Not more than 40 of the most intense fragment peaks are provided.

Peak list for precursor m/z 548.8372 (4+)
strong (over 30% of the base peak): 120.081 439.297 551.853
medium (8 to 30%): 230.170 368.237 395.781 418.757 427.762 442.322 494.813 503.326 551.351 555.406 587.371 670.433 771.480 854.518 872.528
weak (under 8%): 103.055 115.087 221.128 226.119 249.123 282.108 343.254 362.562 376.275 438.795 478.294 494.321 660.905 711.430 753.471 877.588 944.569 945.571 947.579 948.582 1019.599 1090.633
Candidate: (tmt)-LVLN(deam)TTFAPQSGK(tmt)K(tmt), probability 0.99
Modified residues: a TMT 6/10/11-plex tag on the N-terminus, deamidation on N4, a TMT 6/10/11-plex tag on K13 and a TMT 6/10/11-plex tag on K14
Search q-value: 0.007
From protein: Voltage-dependent anion-selective channel (D9IG67)
Location: 96-109
Neutral mass: 2191.320 Da
Stretches of unproven order: G12-K13
Fragment annotation:
  551.853 y6 2+
  120.081 imm(F)
  439.297 y4 2+
  368.237 y6 3+
  503.326 y5 2+
  442.322 b2
  670.433 b4
  854.518 b6-H2O
  587.371 y7 2+
  872.528 b6
  555.406 b3
  230.170 cleaved tag
  771.480 b5
  494.813 y5-NH3 2+
  395.781 y3 2+
  343.254 b1
  660.905 y8 2+
  376.275 y1
  753.471 b5-H2O
  226.119 internal PQ
  221.128 internal TF-CO
  1019.599 b7
  1090.633 b8
  249.123 internal TF
  711.430 y9 2+
  494.321 y5-H2O 2+
  877.588 y4

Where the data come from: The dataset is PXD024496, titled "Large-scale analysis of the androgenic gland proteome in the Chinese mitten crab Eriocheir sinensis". The sample analysed here came from Eriocheir sinensis. Experimental condition: material: androgenic gland. Proteolysis: trypsin. The peptide ions were fragmented by HCD; the mass spectrometer was Q Exactive HF.